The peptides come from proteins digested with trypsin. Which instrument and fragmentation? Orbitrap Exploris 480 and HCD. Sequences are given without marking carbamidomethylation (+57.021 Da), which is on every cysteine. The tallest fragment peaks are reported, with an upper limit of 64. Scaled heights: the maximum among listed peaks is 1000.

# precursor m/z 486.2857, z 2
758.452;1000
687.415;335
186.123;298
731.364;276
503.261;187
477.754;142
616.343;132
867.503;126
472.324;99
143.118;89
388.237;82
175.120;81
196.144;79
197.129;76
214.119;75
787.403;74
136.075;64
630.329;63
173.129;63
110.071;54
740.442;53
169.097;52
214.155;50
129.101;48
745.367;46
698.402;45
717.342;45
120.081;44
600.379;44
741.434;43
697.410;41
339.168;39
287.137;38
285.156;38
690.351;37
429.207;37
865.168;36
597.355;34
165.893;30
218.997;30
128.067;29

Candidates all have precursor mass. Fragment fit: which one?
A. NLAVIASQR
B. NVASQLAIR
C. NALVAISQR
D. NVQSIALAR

Candidate B. Tally of matched b and y ions: 1 for A, 7 for B, 1 for C and 4 for D.

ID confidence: almost certain, 99%
Fragment assignments: 758.452 [y7], 687.415 [y6], 186.123 [a2], 472.324 [y4], 175.120 [y1], 214.119 [b2], 740.442 [y7-18], 600.379 [y5], 741.434 [y7-17], 287.137 [int ASQ], 285.156 [b3]